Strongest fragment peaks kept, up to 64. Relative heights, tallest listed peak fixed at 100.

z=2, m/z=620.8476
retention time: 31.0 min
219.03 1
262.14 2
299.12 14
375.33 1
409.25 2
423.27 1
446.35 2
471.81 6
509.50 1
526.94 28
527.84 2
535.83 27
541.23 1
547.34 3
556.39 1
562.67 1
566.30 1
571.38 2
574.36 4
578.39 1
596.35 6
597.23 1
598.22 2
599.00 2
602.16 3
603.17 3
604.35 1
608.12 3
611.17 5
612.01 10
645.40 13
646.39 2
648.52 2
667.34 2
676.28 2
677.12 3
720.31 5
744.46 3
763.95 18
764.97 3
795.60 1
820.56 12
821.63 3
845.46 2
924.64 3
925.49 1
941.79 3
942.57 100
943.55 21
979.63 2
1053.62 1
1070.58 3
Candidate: VAQPTVAQALDK, probability 99%
Modified residues: none
Molecular formula: C54H93N15O18
Matched intensity: 73%
Observed mass: 1239.681 Da
Order not shown by the fragments: P4-T5, A9-L10, D11-K12
Peak annotations: 942.57 y9, 526.94 y10-H2O²⁺, 535.83 y10²⁺, 943.55 y9 iso1, 299.12 b3, 645.40 y6, 612.01 p-H2O²⁺, 596.35 b6, 471.81 y9²⁺, 574.36 y5, 924.64 y9-H2O, 1070.58 y10, 744.46 y7, 446.35 y4, 571.38 y11²⁺, 979.63 b10, 646.39 y6 iso1, 262.14 y2, 597.23 b6 iso1

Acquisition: Experimental condition: run type: fraction series; organism: Methanosaeta and Candidatus Velamenicoccus archaeovorus (enrichment culture); material: cells; medium: methanogenic medium with limonene as carbon source; extract: 10 000 S pellet (10kS cells); fraction: gel slice 01. The digest was prepared with trypsin. Acquisition details: instrument LTQ Orbitrap Velos, fragmentation CID. Expect fragment mass errors of up to 0.5 m/z.